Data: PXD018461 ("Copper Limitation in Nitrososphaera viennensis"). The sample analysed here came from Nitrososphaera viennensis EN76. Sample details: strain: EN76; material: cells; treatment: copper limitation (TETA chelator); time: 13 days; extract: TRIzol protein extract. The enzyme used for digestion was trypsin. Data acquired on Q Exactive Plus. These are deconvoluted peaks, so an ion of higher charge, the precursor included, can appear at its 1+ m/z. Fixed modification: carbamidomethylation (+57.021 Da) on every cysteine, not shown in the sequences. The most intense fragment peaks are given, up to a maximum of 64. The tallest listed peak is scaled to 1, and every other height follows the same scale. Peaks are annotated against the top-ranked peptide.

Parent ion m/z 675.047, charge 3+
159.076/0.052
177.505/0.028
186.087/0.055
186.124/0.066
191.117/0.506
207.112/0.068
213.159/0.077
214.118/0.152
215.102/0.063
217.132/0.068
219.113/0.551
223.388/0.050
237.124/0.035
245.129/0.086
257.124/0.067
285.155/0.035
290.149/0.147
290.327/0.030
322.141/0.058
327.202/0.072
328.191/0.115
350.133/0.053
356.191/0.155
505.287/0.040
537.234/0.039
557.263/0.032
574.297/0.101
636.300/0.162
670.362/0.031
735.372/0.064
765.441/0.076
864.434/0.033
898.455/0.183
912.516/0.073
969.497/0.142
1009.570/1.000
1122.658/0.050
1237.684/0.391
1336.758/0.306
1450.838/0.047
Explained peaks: 765.441 -> y6, 912.516 -> y7 +F, 1009.570 -> y8 +P, 505.287 -> y8(2+), 1122.658 -> y9 +L, 1237.684 -> y10 +D, 1336.758 -> y11 +V, 219.113 -> b2 +FA, 290.149 -> b3 +A, 574.297 -> b6 +ANV, 557.263 -> b6-NH3, 670.362 -> b7-NH3, 191.117 -> a2, 186.087 -> AN internal, 186.124 -> NV-CO internal, 213.159 -> VL internal, 214.118 -> NV internal, 215.102 -> VD internal, 217.132 -> PF-CO internal, 245.129 -> PF internal, 257.124 -> AAN internal, 285.155 -> ANV internal, 327.202 -> NVL internal, 356.191 -> AANV internal, 537.234 -> PFYE internal, 636.300 -> PFYEV internal, 735.372 -> PFYEVV internal
Peptide matches:
1. FAAANVLVDLPFYEVVKK: almost certain
Elemental formula: C98H151N21O25
Intensity explained: 83%
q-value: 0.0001
Protein match: Uncharacterized protein (NVIE_006130, A0A060HML3)
Protein positions: 54-71
Protein's organism: Nitrososphaera viennensis
Measured neutral mass: 2022.119 Da
Residues the ladder does not order: F1-A2, A4-V6, Y13-K18